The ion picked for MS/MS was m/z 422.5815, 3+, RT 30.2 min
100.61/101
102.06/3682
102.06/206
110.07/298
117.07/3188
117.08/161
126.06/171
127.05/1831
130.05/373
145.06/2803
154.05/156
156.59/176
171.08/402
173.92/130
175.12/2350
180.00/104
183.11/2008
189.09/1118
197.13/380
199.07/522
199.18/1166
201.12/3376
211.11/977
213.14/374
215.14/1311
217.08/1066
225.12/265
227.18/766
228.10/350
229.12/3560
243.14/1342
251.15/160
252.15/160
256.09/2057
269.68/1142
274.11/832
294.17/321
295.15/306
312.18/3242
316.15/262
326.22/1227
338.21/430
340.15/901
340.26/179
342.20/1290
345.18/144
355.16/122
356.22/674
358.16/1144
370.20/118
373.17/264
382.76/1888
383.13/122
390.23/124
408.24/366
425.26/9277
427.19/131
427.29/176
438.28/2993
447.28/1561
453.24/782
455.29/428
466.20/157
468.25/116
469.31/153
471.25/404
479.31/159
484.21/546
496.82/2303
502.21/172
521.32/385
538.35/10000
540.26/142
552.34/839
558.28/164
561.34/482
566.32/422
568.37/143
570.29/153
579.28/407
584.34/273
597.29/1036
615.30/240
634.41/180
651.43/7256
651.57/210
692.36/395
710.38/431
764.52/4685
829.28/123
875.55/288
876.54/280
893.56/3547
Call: GSEVELLILHR - 99%
Modifications: none
Error: +6.9 ppm
Intensity explained: 91%
Taxon: Nitratidesulfovibrio vulgaris
Observed mass: 1264.723 Da
Order taken from the database: G1-S2
Annotated peaks: 102.06: immonium E | 110.07: immonium H | 117.07: a2 | 127.05: b2-H2O | 145.06: b2 | 156.59: y2++ | 175.12: y1 | 189.09: SE-CO internal | 199.07: SE-H2O internal | 199.18: LL-CO internal | 201.12: EV-CO internal | 211.11: EV-H2O internal | 213.14: y3++ | 215.14: EL-CO internal | 217.08: SE internal | 225.12: EL-H2O internal | 227.18: LL internal | 229.12: EV internal | 243.14: EL internal | 251.15: LH internal | 256.09: b3-H2O | 269.68: y4++ | 274.11: b3 | 294.17: y2-H2O | 295.15: y2-NH3 | 312.18: y2 | 316.15: SEV internal | 326.22: y5++ | 338.21: ELL-H2O internal | 340.15: EVE-H2O internal | 340.26: LLI internal | 342.20: VEL internal | 345.18: a4 | 355.16: b4-H2O | 356.22: ELL internal | 358.16: EVE internal | 373.17: b4 | 382.76: y6++ | 408.24: y3-NH3 | 425.26: y3 | 438.28: y7-H2O++ | 447.28: y7++ | 455.29: VELL internal | 469.31: ELLI internal | 471.25: EVEL internal | 484.21: b5-H2O | 496.82: y8++ | 502.21: b5 | 521.32: y4-NH3 | 538.35: y4 | 552.34: y9-H2O++ | 561.34: y9++ | 597.29: b6-H2O | 615.30: b6 | 634.41: y5-NH3 | 651.43: y5 | 710.38: b7-H2O | 764.52: y6 | 875.55: y7-H2O | 893.56: y7

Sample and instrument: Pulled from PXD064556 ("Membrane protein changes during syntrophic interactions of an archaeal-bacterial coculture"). The study's record names Nitratidesulfovibrio vulgaris str. Hildenborough and Methanococcus maripaludis S2. Experimental condition: material: whole cells; medium: CCMA medium, anaerobic, 37 °C; time: stationary phase. Digestion was done with trypsin. Note that the data were acquired on Orbitrap Exploris 480 with HCD fragmentation.